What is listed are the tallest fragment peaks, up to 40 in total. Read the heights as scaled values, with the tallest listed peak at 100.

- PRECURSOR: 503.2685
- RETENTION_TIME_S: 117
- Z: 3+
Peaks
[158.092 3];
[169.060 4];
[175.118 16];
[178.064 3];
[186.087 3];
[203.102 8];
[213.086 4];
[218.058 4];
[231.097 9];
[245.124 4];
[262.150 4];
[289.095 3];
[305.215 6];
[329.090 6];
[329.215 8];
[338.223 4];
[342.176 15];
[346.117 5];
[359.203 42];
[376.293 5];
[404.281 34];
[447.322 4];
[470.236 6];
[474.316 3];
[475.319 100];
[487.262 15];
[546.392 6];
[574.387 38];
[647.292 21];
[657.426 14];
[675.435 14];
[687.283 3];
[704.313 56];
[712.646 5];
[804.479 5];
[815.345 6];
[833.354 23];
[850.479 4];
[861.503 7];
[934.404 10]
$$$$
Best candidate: [TMTpro]-VAVTEGC[Carbamidomethyl]QPSR
P(correct): 99%
Formula: C56[13C]7H107N17[15N]2O21S | Calculated monoisotopic mass: 1506.7785 Da | Mass error: +3.4 ppm | Share of listed intensity explained: 91% | Bond coverage: 10 of 10 | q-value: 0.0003 | From protein: Filamin-B (FLNB, O75369)
Matched peaks:
158.09 y1-NH3
175.12 y1
203.10 internal TE-CO
213.09 internal TE-H2O
218.06 internal GC[Carbamidomethyl]
231.10 internal TE
245.12 y2-NH3
262.15 y2
289.10 internal C[Carbamidomethyl]Q
305.22 cleaved tag
342.18 y3-NH3
346.12 internal GC[Carbamidomethyl]Q
359.20 y3
404.28 b1
447.32 a2
470.24 y4-NH3
475.32 b2
487.26 y4
546.39 a3
574.39 b3
647.29 y5
657.43 b4-H2O
675.44 b4
687.28 y6-NH3
704.31 y6
804.48 b5
815.35 y7-H2O
833.35 y7
861.50 b6
934.40 y8

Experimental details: The sample derives from Homo sapiens. Sample details: run type: fraction series; material: spinal cord tissue; extract: high-pH reversed-phase peptide fraction; fraction: 62. The digestion used trypsin. Fragmentation was carried out by HCD, with Orbitrap Astral as the instrument.